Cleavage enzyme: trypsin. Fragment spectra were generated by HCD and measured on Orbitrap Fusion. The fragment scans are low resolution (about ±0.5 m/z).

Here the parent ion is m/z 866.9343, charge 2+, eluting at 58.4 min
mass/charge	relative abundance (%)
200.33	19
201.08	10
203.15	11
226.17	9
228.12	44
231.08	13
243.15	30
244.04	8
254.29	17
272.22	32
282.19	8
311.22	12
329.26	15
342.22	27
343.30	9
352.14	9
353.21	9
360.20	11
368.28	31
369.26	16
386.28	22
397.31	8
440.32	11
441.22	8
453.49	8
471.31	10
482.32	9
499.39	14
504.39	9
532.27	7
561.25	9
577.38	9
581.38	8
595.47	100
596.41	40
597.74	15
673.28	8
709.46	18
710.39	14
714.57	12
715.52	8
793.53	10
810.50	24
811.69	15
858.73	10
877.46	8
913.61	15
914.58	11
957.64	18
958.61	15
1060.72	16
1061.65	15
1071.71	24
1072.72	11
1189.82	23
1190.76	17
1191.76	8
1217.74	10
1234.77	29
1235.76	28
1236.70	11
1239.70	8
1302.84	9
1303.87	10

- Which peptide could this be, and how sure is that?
  1) NLTGIYNFTNPGVVSH - 0.99

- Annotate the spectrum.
  200.33 = a2; 228.12 = b2; 243.15 = y2; 311.22 = b3-H2O; 329.26 = b3; 342.22 = y3; 368.28 = b4-H2O; 386.28 = b4; 471.31 = a5; 482.32 = b5-NH3; 499.39 = b5; 577.38 = y6-H2O; 595.47 = y6; 596.41 = y6 13C; 709.46 = y7; 793.53 = y8-NH3; 810.50 = y8; 811.69 = y8 13C; 957.64 = y9; 1071.71 = y10; 1072.72 = y10 13C; 1217.74 = b11-H2O or y11-NH3; 1234.77 = y11